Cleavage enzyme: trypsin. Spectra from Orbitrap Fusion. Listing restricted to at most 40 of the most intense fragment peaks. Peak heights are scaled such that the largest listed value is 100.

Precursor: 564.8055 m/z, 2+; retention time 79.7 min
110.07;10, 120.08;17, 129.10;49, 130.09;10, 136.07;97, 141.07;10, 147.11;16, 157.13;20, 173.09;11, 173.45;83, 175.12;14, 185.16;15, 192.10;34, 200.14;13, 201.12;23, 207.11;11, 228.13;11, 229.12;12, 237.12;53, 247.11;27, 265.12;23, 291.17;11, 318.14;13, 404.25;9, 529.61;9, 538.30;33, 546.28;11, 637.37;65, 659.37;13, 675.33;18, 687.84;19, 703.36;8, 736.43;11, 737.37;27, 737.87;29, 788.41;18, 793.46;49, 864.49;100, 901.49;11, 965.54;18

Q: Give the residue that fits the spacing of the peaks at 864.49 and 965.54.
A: The gap amounts to 101.05; the matching residue is threonine (T) at residue mass 101.05.

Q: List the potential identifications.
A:
1. YTAGVVSIYR	very strong

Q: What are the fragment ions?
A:
  136.07 immonium Y
  173.09 internal TA
  175.12 y1
  201.12 internal SI
  228.13 internal AGV
  237.12 a2
  247.11 b2-H2O
  265.12 b2
  318.14 b3-H2O
  538.30 y4
  637.37 y5
  793.46 y7
  864.49 y8
  965.54 y9

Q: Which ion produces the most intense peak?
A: The peak at m/z 864.49 comes from y8, that is, the last 8 residues (AGVVSIYR), charge 1+.

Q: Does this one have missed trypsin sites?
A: No missed sites.

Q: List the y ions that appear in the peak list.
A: y1, y4, y5, y7, y8 and y9.